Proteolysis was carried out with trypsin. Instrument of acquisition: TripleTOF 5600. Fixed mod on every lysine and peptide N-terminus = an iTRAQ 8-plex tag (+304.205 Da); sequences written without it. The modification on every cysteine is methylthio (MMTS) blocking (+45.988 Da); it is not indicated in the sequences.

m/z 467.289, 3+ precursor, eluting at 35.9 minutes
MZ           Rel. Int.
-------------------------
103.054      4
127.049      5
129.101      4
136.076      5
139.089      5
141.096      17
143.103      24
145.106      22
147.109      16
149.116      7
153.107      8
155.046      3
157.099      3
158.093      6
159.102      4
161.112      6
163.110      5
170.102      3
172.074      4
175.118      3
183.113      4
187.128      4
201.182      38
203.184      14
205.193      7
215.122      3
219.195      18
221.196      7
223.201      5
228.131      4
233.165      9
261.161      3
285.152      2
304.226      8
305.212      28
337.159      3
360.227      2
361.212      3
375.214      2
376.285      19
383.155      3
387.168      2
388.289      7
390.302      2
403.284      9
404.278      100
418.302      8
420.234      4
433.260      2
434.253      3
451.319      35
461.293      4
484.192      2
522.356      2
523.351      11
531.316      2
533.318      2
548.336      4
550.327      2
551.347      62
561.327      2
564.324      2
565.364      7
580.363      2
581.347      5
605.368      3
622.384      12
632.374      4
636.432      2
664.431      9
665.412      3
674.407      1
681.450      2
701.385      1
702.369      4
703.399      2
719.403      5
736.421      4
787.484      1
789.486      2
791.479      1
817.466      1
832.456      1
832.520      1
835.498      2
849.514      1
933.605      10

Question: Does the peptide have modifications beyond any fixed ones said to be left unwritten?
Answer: The answer is no.

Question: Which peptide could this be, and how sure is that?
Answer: VFLNGNK, 99%

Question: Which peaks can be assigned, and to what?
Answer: 233.165 internal FL-CO, 261.161 internal FL, 305.212 cleaved tag, 376.285 a1, 404.278 b1, 451.319 y1, 461.293 prec-H2O+++, 523.351 a2, 548.336 y2-NH3, 551.347 b2, 565.364 y2, 605.368 y3-NH3, 622.384 y3, 636.432 a3, 664.431 b3, 719.403 y4-NH3, 736.421 y4, 835.498 b5, 849.514 y5

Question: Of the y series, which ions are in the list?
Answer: y1, y2, y3, y4 and y5.